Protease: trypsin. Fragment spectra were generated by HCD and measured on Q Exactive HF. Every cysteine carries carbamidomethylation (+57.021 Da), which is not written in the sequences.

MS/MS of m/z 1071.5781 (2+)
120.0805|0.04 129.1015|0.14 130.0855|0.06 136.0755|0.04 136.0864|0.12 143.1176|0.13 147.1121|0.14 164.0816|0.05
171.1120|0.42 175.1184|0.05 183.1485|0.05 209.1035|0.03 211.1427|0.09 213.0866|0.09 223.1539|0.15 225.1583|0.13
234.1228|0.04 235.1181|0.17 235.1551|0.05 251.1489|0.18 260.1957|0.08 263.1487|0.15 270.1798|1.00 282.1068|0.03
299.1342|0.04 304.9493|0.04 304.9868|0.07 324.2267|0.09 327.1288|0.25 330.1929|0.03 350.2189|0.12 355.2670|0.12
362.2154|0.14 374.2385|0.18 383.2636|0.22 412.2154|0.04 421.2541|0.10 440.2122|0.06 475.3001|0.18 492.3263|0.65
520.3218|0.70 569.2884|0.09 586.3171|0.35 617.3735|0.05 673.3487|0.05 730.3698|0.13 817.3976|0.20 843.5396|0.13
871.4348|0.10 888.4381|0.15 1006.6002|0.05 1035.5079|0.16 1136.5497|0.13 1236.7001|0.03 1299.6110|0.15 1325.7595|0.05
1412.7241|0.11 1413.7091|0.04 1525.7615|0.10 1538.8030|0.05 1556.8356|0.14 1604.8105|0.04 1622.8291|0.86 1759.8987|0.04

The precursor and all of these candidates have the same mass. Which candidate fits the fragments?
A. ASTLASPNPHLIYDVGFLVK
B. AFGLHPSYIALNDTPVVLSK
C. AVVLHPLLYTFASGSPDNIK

C, AVVLHPLLYTFASGSPDNIK.

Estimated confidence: 99%
Annotation: 270.1798 -> b3; 1622.8291 -> y15; 520.3218 -> b5; 492.3263 -> a5; 171.1120 -> b2; 586.3171 -> y5; 327.1288 -> internal PDN; 383.2636 -> b4; 817.3976 -> y8; 374.2385 -> y3; 251.1489 -> internal LH; 235.1181 -> internal HP; 1035.5079 -> y10; 1299.6110 -> y12; 888.4381 -> y9; 223.1539 -> internal LH-CO; 147.1121 -> y1; 129.1015 -> y1-H2O; 1556.8356 -> b15; 1136.5497 -> y11; 730.3698 -> y7; 843.5396 -> b8; 143.1176 -> a2; 355.2670 -> a4; 350.2189 -> internal VLH; 213.0866 -> internal PD; 569.2884 -> y5-NH3; 211.1427 -> internal PL; 324.2267 -> internal PLL; 260.1957 -> y2; 130.0855 -> y1-NH3; 440.2122 -> internal PDNI; 673.3487 -> y6; 183.1485 -> internal PL-CO; 1325.7595 -> b12; 617.3735 -> b6; 1006.6002 -> b9; 1759.8987 -> y16; 1604.8105 -> y15-H2O; 120.0805 -> imm. F; 136.0755 -> imm. Y; 1236.7001 -> b11-H2O